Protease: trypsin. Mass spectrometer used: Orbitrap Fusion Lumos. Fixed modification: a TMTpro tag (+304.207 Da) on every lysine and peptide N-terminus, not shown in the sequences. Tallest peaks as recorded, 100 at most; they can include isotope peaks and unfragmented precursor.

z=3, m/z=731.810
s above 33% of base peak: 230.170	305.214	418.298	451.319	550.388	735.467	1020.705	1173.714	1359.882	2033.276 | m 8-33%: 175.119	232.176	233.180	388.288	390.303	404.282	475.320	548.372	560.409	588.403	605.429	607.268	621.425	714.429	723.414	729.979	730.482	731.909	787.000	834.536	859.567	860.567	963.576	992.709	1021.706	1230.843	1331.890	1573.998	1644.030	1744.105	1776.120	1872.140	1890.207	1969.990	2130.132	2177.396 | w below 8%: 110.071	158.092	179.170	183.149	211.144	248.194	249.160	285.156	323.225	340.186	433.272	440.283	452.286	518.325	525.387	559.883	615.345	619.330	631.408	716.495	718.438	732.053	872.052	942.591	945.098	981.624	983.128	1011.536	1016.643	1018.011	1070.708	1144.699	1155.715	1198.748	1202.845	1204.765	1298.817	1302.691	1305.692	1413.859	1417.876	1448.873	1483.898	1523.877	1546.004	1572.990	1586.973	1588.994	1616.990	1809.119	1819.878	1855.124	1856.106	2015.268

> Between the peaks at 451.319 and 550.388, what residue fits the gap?
For a gap of 99.069, the match is valine (V), with residue mass 99.068.

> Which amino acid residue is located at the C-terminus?
Lysine [K].

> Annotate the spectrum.
451.32 [y1 +K], 550.39 [y2 +V], 621.43 [y3 +A], 735.47 [y4 +N], 834.54 [y5 +V], 963.58 [y6 +E], 1173.71 [y8 +PL], 1776.12 [y11 +GLK], 418.30 [b1 +L], 475.32 [b2 +G], 588.40 [b3 +L], 1020.71 [b4 +K], 1230.84 [b6 +PL], 1359.88 [b7 +E], 729.98 [b8++ +V], 1572.99 [b9 +N], 787.00 [b9++], 1644.03 [b10 +A], 872.05 [b11++ +V], 718.44 [y4-NH3], 1588.99 [y9-NH3], 390.30 [a1], 560.41 [a3], 992.71 [a4], 1202.85 [a6], 1331.89 [a7], 183.15 [PL-CO internal], 211.14 [PL internal], 285.16 [VNA internal], 340.19 [PLE internal], 305.21 [tag ion], 1021.71 [b4 M+1]

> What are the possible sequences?
1. LGLKPLEVNAVK | 0.99

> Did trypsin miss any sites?
It has none.

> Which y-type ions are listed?
y1, y2, y3, y4, y5, y6, y8 and y11.

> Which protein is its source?
U4/U6.U5 tri-snRNP-associated protein 1 (Sart1, Q9Z315), residues 130 to 141.

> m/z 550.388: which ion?
The ion y2 gives the peak at m/z 550.388; it corresponds to the last 2 residues (VK), charge 1+.